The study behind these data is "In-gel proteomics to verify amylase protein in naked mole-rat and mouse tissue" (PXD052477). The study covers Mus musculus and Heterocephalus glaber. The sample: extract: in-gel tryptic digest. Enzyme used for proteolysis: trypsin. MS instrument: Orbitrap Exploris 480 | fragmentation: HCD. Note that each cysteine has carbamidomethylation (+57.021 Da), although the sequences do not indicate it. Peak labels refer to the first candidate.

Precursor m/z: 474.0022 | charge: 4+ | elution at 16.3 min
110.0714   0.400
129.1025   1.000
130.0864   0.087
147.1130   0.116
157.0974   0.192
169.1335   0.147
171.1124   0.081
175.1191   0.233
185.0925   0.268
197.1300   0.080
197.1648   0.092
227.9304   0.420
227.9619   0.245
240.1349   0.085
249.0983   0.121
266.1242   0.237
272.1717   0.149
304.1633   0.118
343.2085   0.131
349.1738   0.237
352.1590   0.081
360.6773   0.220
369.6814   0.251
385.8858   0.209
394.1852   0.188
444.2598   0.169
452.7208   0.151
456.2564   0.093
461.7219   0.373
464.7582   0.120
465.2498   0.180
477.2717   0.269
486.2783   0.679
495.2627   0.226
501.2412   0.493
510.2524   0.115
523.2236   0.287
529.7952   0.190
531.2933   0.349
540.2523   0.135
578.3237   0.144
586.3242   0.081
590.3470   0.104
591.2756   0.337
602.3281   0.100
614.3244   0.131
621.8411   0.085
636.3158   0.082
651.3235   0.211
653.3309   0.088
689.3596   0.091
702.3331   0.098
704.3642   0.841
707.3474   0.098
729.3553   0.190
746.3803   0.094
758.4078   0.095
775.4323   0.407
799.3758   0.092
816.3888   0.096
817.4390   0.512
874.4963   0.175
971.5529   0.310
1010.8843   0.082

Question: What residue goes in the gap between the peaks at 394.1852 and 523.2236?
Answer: The difference is 129.0384, which corresponds to glutamate (E), residue mass 129.0426.

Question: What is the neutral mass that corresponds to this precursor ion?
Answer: 1891.980 Da, from (m/z − 1.00728) × 4.

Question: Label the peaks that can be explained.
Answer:
imm. H: 110.07
y1-H2O: 129.10
y1-NH3: 130.09
y1: 147.11
SP-CO internal: 157.10
PV-CO internal: 169.13
VA internal: 171.11
SP internal: 185.09
PV internal: 197.13
b2-NH3: 249.10
b2: 266.12
y3: 349.17
b7-H2O(2+): 360.68
b7(2+): 369.68
y11(3+): 385.89
b4: 394.19
b9-H2O(2+): 452.72
b9(2+): 461.72
y4: 477.27
y9(2+): 486.28
b10-H2O(2+): 501.24
b10(2+): 510.25
b5: 523.22
y10(2+): 529.80
y11(2+): 578.32
y5: 590.35
y12(2+): 621.84
b6: 651.32
y7-NH3: 758.41
y7: 775.43
y8: 874.50
y9: 971.55

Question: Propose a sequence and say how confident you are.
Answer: HQGAEKSPSPVANLKSDK (secure)
Apparently also in the isolation window: TRDAGIDSASTAPR (3+, m/z 473.24): y1 175.12, y2 272.17, y3 343.21, y4 444.26, y5 531.29, y6 602.33, b6 614.32, y7 689.36, b7 729.36, b8 816.39